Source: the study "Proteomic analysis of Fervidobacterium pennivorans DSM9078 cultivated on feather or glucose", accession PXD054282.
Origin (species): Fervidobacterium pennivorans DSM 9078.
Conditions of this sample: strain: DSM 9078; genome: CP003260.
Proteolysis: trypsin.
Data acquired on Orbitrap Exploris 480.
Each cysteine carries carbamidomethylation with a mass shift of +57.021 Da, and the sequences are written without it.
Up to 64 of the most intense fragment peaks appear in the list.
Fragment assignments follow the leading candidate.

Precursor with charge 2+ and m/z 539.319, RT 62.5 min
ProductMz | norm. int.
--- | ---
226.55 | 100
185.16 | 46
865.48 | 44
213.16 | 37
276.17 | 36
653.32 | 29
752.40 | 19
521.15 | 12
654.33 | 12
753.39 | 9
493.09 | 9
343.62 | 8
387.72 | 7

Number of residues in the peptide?
9 amino acid residues.

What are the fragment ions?
276.17,y2
653.32,y5
752.40,y6
865.48,y7
213.16,b2
185.16,a2

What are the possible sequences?
IVLVYVDTR
Certainty: 0.99

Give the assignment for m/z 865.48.
The signal at m/z 865.48 corresponds to y7, namely the last 7 residues (LVYVDTR), charge 1+.

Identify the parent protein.
Amino acid/amide ABC transporter substrate-binding protein, HAAT family (Ferpe_1497, H9UDH3), residues 58 to 66.